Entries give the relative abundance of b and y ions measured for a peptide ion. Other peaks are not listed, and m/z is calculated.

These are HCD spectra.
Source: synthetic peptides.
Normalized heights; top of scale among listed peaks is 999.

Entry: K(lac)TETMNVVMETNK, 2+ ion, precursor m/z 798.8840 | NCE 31
147.113 = 311 <y1>
261.156 = 305 <y2>
302.171 = 999 <b2>
362.203 = 659 <y3>
431.214 = 367 <b3>
491.246 = 517 <y4>
532.261 = 164 <b4>
553.765 = 11 <b9^2>
618.286 = 60 <b10^2>
622.286 = 881 <y5>
721.355 = 726 <y6>
777.345 = 114 <b6>
820.423 = 238 <y7>
876.413 = 263 <b7>
934.466 = 452 <y8>
975.482 = 28 <b8>
1065.507 = 652 <y9>
1166.554 = 454 <y10>
1295.597 = 752 <y11>
1396.645 = 248 <y12>

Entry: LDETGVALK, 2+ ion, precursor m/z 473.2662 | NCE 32
147.113 = 382 <y1>
215.655 = 15 <y4^2>
229.118 = 695 <b2>
244.166 = 70 <y5^2>
260.197 = 209 <y2>
331.234 = 379 <y3>
358.161 = 96 <b3>
416.724 = 19 <y8^2>
459.209 = 42 <b4>
487.324 = 344 <y5>
588.372 = 678 <y6>
686.336 = 31 <b7>
717.414 = 788 <y7>
799.420 = 25 <b8>
832.441 = 999 <y8>

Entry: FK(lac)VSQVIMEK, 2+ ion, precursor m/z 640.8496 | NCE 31
147.113 = 251 <y1>
276.155 = 171 <y2>
310.178 = 8 <y5^2>
348.192 = 999 <b2>
407.196 = 554 <y3>
437.755 = 12 <b7^2>
447.260 = 238 <b3>
520.280 = 327 <y4>
534.292 = 24 <b4>
567.315 = 44 <y9^2>
619.348 = 137 <y5>
662.351 = 53 <b5>
747.407 = 56 <y6>
761.419 = 78 <b6>
834.439 = 647 <y7>
874.503 = 19 <b7>
933.507 = 912 <y8>
1005.544 = 4 <b8>
1133.623 = 62 <y9>

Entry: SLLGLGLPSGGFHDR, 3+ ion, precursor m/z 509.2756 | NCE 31
175.119 = 184 <y1>
201.123 = 941 <b2>
290.146 = 15 <y2>
314.207 = 129 <b3>
371.229 = 150 <b4>
388.178 = 122 <y7^2>
436.704 = 968 <y8^2>
484.313 = 10 <b5>
493.246 = 41 <y9^2>
521.757 = 90 <y10^2>
574.273 = 20 <y4>
578.299 = 13 <y11^2>
606.810 = 33 <y12^2>
618.840 = 16 <b13^2>
631.295 = 36 <y5>
663.352 = 87 <y13^2>
688.316 = 63 <y6>
775.348 = 224 <y7>
872.401 = 999 <y8>
1042.506 = 33 <y10>
1212.612 = 16 <y12>

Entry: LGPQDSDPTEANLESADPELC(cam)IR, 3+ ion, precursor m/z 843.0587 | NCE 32
171.113 = 63 <b2>
175.119 = 189 <y1>
268.166 = 18 <b3>
281.163 = 3 <y4^2>
288.203 = 55 <y2>
394.210 = 198 <y6^2>
396.224 = 61 <b4>
448.234 = 80 <y3>
451.724 = 26 <y7^2>
487.242 = 2 <y8^2>
511.251 = 63 <b5>
561.318 = 124 <y4>
595.280 = 14 <y10^2>
598.283 = 46 <b6>
651.822 = 10 <y11^2>
690.360 = 71 <y5>
713.310 = 254 <b7>
787.413 = 999 <y6>
810.363 = 9 <b8>
859.407 = 2 <y15^2>
902.440 = 236 <y7>
907.933 = 6 <y16^2>
911.411 = 56 <b9>
973.477 = 108 <y8>
1040.453 = 98 <b10>
1060.509 = 296 <y9>
1066.476 = 17 <y19^2>
1111.490 = 71 <b11>
1189.552 = 196 <y10>
1207.542 = 7 <y22^2>
1225.533 = 126 <b12>
1302.636 = 32 <y11>
1338.617 = 9 <b13>
1416.679 = 14 <y12>
1467.660 = 5 <b14>
1487.716 = 4 <y13>
1554.692 = 1 <b15>
1740.756 = 2 <b17>

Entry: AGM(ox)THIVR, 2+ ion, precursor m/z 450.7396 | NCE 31
129.066 = 392 <b2>
175.119 = 999 <y1>
262.669 = 263 <y4^2>
274.187 = 430 <y2>
276.101 = 120 <b3>
313.193 = 400 <y5^2>
363.684 = 29 <b7^2>
377.149 = 111 <b4>
386.710 = 460 <y6^2>
387.271 = 260 <y3>
415.221 = 511 <y7^2>
514.208 = 123 <b5>
524.330 = 454 <y4>
625.378 = 839 <y5>
627.292 = 116 <b6>
726.360 = 42 <b7>
772.413 = 16 <y6>
829.435 = 12 <y7>

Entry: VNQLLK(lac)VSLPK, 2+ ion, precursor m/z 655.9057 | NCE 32
147.113 = 305 <y1>
214.119 = 385 <b2>
244.166 = 999 <y2>
342.177 = 538 <b3>
357.250 = 232 <y3>
372.237 = 28 <y6^2>
428.779 = 62 <y7^2>
444.282 = 298 <y4>
455.261 = 125 <b4>
485.321 = 12 <y8^2>
543.350 = 265 <y5>
549.350 = 56 <y9^2>
568.345 = 65 <b5>
743.466 = 325 <y6>
768.461 = 19 <b6>
856.550 = 618 <y7>
867.530 = 22 <b7>
969.634 = 433 <y8>
1097.693 = 120 <y9>
1211.736 = 29 <y10>

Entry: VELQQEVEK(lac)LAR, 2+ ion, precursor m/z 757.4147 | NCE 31
175.119 = 804 <y1>
229.118 = 999 <b2>
246.156 = 549 <y2>
342.202 = 46 <b3>
470.261 = 79 <b4>
522.788 = 76 <y8^2>
559.356 = 158 <y4>
578.298 = 190 <b9^2>
586.817 = 45 <y9^2>
598.320 = 167 <b5>
688.399 = 382 <y5>
787.467 = 266 <y6>
826.430 = 73 <b7>
916.510 = 447 <y7>
955.473 = 34 <b8>
1044.568 = 618 <y8>
1155.589 = 75 <b9>
1172.627 = 365 <y9>
1268.673 = 36 <b10>
1285.711 = 134 <y10>

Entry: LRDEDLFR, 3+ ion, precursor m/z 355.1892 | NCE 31
135.600 = 1 <b2^2>
161.597 = 12 <y2^2>
175.119 = 321 <y1>
193.113 = 16 <b3^2>
218.139 = 51 <y3^2>
257.635 = 52 <b4^2>
270.192 = 80 <b2>
275.653 = 1 <y4^2>
315.148 = 52 <b5^2>
322.187 = 999 <y2>
340.174 = 17 <y5^2>
385.219 = 85 <b3>
435.271 = 322 <y3>
475.738 = 101 <y7^2>
514.262 = 137 <b4>
550.298 = 105 <y4>
629.289 = 626 <b5>
679.341 = 1 <y5>
742.373 = 15 <b6>
794.368 = 5 <y6>

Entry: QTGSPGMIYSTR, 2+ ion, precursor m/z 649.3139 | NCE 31
175.119 = 762 <y1>
230.114 = 439 <b2>
287.135 = 161 <b3>
374.167 = 188 <b4>
385.697 = 96 <y6^2>
414.208 = 90 <y7^2>
462.734 = 546 <y8^2>
506.250 = 175 <y9^2>
526.262 = 470 <y4>
528.241 = 38 <b6>
585.285 = 149 <y11^2>
639.346 = 345 <y5>
770.387 = 104 <y6>
827.408 = 145 <y7>
924.461 = 999 <y8>
1011.493 = 78 <y9>
1022.461 = 45 <b10>
1068.514 = 568 <y10>
1123.509 = 77 <b11>
1169.562 = 124 <y11>

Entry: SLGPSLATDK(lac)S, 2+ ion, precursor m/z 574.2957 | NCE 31
106.050 = 999 <y1>
201.123 = 843 <b2>
258.145 = 239 <b3>
306.166 = 995 <y2>
355.198 = 283 <b4>
421.193 = 263 <y3>
442.230 = 200 <b5>
474.238 = 24 <y9^2>
522.241 = 147 <y4>
530.780 = 16 <y10^2>
555.314 = 222 <b6>
593.278 = 197 <y5>
626.351 = 204 <b7>
706.362 = 14 <y6>
727.398 = 86 <b8>
842.425 = 383 <b9>
890.447 = 60 <y8>
947.468 = 111 <y9>
1042.542 = 15 <b10>

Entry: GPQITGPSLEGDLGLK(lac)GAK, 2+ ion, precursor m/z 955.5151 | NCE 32
147.113 = 206 <y1>
155.081 = 438 <b2>
218.150 = 103 <y2>
275.171 = 134 <y3>
283.140 = 999 <b3>
396.224 = 341 <b4>
475.287 = 271 <y4>
497.272 = 198 <b5>
530.288 = 24 <y10^2>
554.293 = 89 <b6>
588.372 = 70 <y5>
645.393 = 211 <y6>
651.346 = 95 <b7>
678.872 = 93 <y13^2>
707.383 = 23 <y14^2>
738.378 = 77 <b8>
757.907 = 41 <y15^2>
758.477 = 304 <y7>
851.462 = 24 <b9>
873.504 = 67 <y8>
882.462 = 79 <b18^2>
927.004 = 50 <y18^2>
930.525 = 336 <y9>
980.505 = 5 <b10>
1037.526 = 47 <b11>
1059.568 = 284 <y10>
1172.652 = 271 <y11>
1259.684 = 95 <y12>
1265.637 = 16 <b13>
1322.659 = 24 <b14>
1356.737 = 461 <y13>
1413.758 = 728 <y14>
1514.806 = 622 <y15>
1627.890 = 109 <y16>
1763.917 = 10 <b18>

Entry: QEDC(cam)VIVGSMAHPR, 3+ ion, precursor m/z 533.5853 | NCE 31
175.119 = 434 <y1>
205.119 = 48 <y3^2>
240.638 = 28 <y4^2>
258.108 = 139 <b2>
272.172 = 999 <y2>
306.158 = 71 <y5^2>
349.674 = 111 <y6^2>
373.135 = 157 <b3>
378.185 = 367 <y7^2>
409.231 = 232 <y3>
427.719 = 242 <y8^2>
480.268 = 258 <y4>
484.261 = 115 <y9^2>
533.166 = 99 <b4>
611.308 = 112 <y5>
613.810 = 13 <y11^2>
632.234 = 125 <b5>
671.324 = 35 <y12^2>
698.340 = 196 <y6>
735.845 = 21 <y13^2>
745.319 = 51 <b6>
755.362 = 761 <y7>
854.430 = 456 <y8>
901.408 = 7 <b8>
967.514 = 121 <y9>
1066.583 = 3 <y10>

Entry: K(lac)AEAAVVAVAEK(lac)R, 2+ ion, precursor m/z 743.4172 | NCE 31
175.119 = 341 <y1>
272.160 = 752 <b2>
373.214 = 161 <y6^2>
375.235 = 166 <y2>
401.203 = 903 <b3>
422.748 = 54 <y7^2>
472.240 = 329 <b4>
472.282 = 17 <y8^2>
504.278 = 176 <y3>
543.277 = 330 <b5>
575.315 = 315 <y4>
642.346 = 245 <b6>
643.359 = 90 <y12^2>
674.383 = 399 <y5>
741.414 = 89 <b7>
745.420 = 772 <y6>
812.451 = 53 <b8>
844.489 = 999 <y7>
943.557 = 661 <y8>
982.557 = 2 <b10>
1014.594 = 489 <y9>
1085.631 = 558 <y10>
1214.674 = 515 <y11>
1285.711 = 145 <y12>
1311.715 = 21 <b12>